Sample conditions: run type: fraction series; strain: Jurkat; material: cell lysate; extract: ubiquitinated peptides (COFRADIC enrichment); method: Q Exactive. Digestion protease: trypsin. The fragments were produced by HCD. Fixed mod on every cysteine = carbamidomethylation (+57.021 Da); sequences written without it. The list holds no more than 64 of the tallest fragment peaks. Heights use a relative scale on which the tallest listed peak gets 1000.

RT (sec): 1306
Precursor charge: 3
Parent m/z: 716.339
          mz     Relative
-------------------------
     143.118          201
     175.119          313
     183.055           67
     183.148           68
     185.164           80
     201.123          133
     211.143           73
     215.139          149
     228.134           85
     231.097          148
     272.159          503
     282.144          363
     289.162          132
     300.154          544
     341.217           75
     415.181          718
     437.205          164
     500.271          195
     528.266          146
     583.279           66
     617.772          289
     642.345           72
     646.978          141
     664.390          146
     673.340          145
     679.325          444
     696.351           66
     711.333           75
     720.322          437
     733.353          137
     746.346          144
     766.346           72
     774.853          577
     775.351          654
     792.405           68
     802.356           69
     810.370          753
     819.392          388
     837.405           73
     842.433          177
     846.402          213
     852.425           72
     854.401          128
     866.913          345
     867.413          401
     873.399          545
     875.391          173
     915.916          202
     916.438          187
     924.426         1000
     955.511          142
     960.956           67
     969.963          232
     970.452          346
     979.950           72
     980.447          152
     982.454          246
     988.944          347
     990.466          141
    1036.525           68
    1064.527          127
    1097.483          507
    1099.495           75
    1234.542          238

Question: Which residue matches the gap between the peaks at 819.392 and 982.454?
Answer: Gap 163.062: tyrosine (Y), residue mass 163.063.

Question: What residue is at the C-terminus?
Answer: Arginine, i.e. R.

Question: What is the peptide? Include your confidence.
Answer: [Acetyl]-KEDLAGGSLHDYVSNTENR, 95%

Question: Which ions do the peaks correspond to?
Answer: 143.118 (a1), 175.119 (y1), 201.123 (int. SL), 231.097 (int. TE), 272.159 (a2), 282.144 (b2-H2O), 289.162 (y2), 300.154 (b2), 415.181 (b3), 500.271 (a4), 528.266 (b4), 583.279 (b11²⁺), 617.772 (y10²⁺), 720.322 (y6), 746.346 (y13²⁺), 766.346 (y14-NH3²⁺), 774.853 (y14²⁺), 775.351 (y14²⁺ iso1), 810.370 (y15²⁺), 819.392 (y7), 866.913 (y16²⁺), 867.413 (y16²⁺ iso1), 915.916 (y17-NH3²⁺), 924.426 (y17²⁺), 979.950 (y18-H2O²⁺), 980.447 (y18-H2O²⁺ iso1), 982.454 (y8), 988.944 (y18²⁺), 1097.483 (y9), 1234.542 (y10)

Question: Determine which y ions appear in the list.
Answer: y1, y2, y6, y7, y8, y9, y10, y13, y14, y15, y16, y17 and y18.